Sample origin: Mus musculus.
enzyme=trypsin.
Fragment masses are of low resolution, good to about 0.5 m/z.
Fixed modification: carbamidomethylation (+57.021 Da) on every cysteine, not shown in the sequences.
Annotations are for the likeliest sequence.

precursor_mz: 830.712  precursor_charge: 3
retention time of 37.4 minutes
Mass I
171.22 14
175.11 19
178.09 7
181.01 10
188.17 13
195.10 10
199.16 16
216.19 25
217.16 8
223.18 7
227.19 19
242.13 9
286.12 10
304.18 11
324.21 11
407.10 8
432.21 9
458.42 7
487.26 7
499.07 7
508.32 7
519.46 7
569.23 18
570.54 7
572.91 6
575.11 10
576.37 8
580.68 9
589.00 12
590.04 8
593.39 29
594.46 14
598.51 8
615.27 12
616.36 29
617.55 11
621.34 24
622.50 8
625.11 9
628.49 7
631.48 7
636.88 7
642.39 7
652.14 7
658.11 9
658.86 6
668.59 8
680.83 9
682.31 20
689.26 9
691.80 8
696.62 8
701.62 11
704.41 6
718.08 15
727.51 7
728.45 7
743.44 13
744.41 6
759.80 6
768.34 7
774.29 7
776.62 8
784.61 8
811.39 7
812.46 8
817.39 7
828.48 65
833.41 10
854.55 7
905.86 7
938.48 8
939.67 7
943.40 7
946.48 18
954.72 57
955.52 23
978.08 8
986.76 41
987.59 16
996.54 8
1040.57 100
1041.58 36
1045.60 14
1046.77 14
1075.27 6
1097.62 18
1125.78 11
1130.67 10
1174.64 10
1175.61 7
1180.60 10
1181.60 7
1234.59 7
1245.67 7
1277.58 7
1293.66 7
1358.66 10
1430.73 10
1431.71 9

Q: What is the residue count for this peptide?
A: It has 21 residues.

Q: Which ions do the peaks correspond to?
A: 175.11 [y1 +R]; 304.18 [y2 +E]; 432.21 [y3 +Q]; 569.23 [y4 +H]; 682.31 [y5 +I]; 996.54 [y8 +GEQ]; 1097.62 [y9 +T]; 743.44 [y12++ +QLM(+15.99)]; 593.39 [y14+++ +EY]; 986.76 [y16++ +PP]; 658.11 [y16+++]; 216.19 [b2 +NT]; 616.36 [b6]; 776.62 [b14++]; 199.16 [b2-NH3]; 188.17 [a2]; 286.12 [b3-NH3 or y2-H2O]; 617.55 [b6 isotope]

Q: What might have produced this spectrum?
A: NTSSEPPEYQLM(+15.99)TGEQIHQER
Assignment confidence: 99%

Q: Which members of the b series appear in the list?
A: b2, b6 and b14.

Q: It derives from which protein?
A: Translation initiation factor IF-3, mitochondrial (Mtif3, Q9CZD5), residues 117 to 137.

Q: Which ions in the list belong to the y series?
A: y1, y2, y3, y4, y5, y8, y9, y12, y14 and y16.

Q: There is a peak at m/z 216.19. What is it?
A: The m/z 216.19 peak is b2, meaning the first 2 residues (NT), charge 1+.